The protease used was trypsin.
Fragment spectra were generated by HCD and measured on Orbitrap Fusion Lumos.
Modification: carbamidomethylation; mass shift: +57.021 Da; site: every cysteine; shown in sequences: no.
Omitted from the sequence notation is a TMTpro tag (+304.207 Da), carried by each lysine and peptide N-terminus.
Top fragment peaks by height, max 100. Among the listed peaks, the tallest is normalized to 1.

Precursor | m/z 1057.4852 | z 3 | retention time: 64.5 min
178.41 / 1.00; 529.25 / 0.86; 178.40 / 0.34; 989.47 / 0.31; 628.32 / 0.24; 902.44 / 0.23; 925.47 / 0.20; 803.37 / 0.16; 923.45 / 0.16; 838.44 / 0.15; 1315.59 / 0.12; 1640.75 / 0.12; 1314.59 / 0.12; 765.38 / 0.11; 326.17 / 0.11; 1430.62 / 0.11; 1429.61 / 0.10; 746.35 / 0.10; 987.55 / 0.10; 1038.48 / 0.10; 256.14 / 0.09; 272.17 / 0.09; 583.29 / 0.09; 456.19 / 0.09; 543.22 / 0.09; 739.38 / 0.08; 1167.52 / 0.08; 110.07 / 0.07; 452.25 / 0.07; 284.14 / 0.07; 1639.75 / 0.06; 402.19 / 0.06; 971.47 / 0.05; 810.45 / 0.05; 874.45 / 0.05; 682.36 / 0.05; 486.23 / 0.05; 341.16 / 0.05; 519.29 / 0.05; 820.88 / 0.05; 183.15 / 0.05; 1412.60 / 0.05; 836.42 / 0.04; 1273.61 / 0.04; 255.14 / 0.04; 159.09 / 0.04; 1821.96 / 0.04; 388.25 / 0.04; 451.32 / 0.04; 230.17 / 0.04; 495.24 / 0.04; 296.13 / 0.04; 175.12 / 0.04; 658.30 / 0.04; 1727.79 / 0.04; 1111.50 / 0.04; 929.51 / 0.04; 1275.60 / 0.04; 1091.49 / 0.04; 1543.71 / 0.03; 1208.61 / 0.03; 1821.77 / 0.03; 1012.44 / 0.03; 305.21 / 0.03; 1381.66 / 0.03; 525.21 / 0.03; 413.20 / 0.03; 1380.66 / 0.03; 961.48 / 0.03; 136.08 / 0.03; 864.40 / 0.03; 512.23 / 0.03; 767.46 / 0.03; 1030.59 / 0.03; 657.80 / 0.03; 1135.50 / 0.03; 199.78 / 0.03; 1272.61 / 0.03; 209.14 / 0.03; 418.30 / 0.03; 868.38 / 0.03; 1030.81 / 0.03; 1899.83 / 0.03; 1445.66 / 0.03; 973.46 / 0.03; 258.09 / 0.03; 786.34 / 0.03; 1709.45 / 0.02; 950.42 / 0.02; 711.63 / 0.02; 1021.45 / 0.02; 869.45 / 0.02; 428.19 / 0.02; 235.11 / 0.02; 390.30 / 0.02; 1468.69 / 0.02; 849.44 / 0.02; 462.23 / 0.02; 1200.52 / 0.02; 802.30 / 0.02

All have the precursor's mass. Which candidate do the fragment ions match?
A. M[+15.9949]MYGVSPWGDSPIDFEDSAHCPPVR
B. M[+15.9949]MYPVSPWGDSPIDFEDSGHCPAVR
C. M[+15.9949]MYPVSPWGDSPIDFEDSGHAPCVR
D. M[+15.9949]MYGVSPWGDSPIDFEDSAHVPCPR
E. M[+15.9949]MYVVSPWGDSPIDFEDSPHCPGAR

D fits best. A count of matched b and y ions gives 20 for A, 5 for B, 5 for C, 22 for D and 4 for E.

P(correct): 0.90
Lower-ranked matches: MM[+15.9949]YGVSPWGDSPIDFEDSAHVPCPR, probability 0.05
What each peak is under the best match: 110.07 -> Imm-H; 136.08 -> Imm-Y; 159.09 -> Imm-W; 175.12 -> y1; 255.14 -> y2-NH3; 256.14 -> int. PW-CO; 258.09 -> int. PC; 272.17 -> y2; 284.14 -> int. PW; 296.13 -> int. SAH; 305.21 -> intact tag; 326.17 -> int. PID; 341.16 -> int. PWG; 413.20 -> int. DSPI; 428.19 -> int. SPWG; 452.25 -> b1; 456.19 -> int. PWGD; 462.23 -> y8^2; 512.23 -> y4-NH3; 519.29 -> b2-CH4SO; 529.25 -> y4; 543.22 -> int. PWGDS; 583.29 -> b2; 628.32 -> y5; 657.80 -> y11^2; 658.30 -> y11^2 13C; 682.36 -> b3-CH4SO; 739.38 -> b4-CH4SO; 746.35 -> b3; 765.38 -> y6; 803.37 -> b4; 836.42 -> y7; 838.44 -> b5-CH4SO; 874.45 -> a5; 902.44 -> b5; 923.45 -> y8; 925.47 -> b6-CH4SO; 961.48 -> a6; 971.47 -> b6-H2O; 989.47 -> b6; 1021.45 -> y9-NH3; 1038.48 -> y9; 1091.49 -> y19^2; 1167.52 -> y10; 1208.61 -> b8-CH4SO; 1272.61 -> b8; 1314.59 -> y11; 1315.59 -> y11 13C; 1380.66 -> b10-CH4SO; 1381.66 -> b10-CH4SO 13C; 1412.60 -> y12-NH3; 1429.61 -> y12; 1430.62 -> y12 13C; 1639.75 -> y14; 1640.75 -> y14 13C